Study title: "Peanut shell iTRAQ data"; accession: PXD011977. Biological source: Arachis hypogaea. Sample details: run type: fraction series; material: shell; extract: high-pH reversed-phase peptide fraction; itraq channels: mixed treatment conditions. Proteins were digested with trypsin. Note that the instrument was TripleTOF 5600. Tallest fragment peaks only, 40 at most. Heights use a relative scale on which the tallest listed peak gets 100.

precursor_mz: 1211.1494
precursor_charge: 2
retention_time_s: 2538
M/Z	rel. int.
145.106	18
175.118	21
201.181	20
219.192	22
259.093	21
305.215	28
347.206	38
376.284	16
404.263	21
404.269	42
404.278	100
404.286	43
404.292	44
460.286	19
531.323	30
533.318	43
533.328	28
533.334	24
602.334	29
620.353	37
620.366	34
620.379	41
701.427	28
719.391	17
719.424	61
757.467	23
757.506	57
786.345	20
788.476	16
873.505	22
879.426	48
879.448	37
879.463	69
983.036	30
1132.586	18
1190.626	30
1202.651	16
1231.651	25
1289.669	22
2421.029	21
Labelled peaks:
y1	175.118
y3	347.206
a1	376.284
b1	404.278
y4	460.286
y5	531.323
b2	533.328
b3-H2O	602.334
b3	620.353
b4-H2O	701.427
b4	719.424
y7	757.506
b5	879.448
b8	1132.586
y11	1190.626
parent-NH3 2+	1202.651
b9	1231.651
y12	1289.669
Putative peptide: [+304.2054]-VESVC[+57.0215]PGVVSC[+57.0215]ADILAITAR [0.99]
PTMs: an iTRAQ 8-plex tag on the N-terminus, carbamidomethylation on C5 and carbamidomethylation on C11
Molecular formula: C96[13C]7H177N28[15N]O33S2
Calculated mass: 2420.2710 Da
Intensity explained: 48%
Measured neutral mass: 2420.284 Da
Residues whose order the peaks leave open: P6-V8, S10-D13, T18-A19